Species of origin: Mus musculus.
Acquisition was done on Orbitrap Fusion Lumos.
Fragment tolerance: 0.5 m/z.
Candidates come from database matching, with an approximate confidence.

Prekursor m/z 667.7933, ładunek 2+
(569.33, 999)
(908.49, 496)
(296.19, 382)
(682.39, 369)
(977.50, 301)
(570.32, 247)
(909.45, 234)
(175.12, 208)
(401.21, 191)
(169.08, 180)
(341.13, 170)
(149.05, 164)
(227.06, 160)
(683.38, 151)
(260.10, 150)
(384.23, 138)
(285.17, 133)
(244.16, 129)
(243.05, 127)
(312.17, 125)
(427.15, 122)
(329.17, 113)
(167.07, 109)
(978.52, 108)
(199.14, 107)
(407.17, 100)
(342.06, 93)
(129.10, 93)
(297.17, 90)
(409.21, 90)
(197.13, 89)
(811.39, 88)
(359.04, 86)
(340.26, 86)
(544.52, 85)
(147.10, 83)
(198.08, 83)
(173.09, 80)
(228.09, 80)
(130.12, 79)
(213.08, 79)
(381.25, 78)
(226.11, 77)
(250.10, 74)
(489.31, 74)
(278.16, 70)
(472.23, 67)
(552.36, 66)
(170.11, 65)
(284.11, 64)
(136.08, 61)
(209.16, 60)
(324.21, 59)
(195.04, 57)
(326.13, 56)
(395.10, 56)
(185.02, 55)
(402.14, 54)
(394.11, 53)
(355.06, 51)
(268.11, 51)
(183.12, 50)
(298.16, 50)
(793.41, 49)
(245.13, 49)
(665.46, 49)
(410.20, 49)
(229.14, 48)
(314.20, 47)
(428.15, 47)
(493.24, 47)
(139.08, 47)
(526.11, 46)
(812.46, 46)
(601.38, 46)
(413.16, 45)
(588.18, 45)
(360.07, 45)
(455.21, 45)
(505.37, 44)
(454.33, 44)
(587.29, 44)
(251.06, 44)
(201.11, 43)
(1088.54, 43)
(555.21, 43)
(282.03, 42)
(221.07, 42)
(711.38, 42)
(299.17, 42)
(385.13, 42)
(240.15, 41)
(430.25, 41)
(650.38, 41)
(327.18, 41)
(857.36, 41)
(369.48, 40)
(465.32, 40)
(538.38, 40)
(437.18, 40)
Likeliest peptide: MQS[Phospho]PELPAPER, 99%
Modified residues: phosphorylation on S3 | Monoisotopic mass: 1333.5738 Da | Backbone bonds with an ion: 8 of 10 | Observed mass: 1333.572 Da | Order taken from the database: M1-Q2, P9-E10
Ions assigned:
mz,ion
175.12,y1
243.05,b2-NH3
260.10,b2
285.17,y5++
329.17,b3-H3PO4
384.23,y3-NH3
385.13,y3-NH3 M+1
401.21,y3
402.14,y3 M+1
409.21,b3-H2O
427.15,b3
428.15,b3 M+1
454.33,y4-H2O
472.23,y4
552.36,y5-NH3
555.21,b5-H3PO4
569.33,y5
570.32,y5 M+1
665.46,y6-NH3
682.39,y6
683.38,y6 M+1
793.41,y7-H2O
811.39,y7
812.46,y7 M+1
908.49,y8
909.45,y8 M+1
977.50,y9-H3PO4
978.52,y9-H3PO4 M+1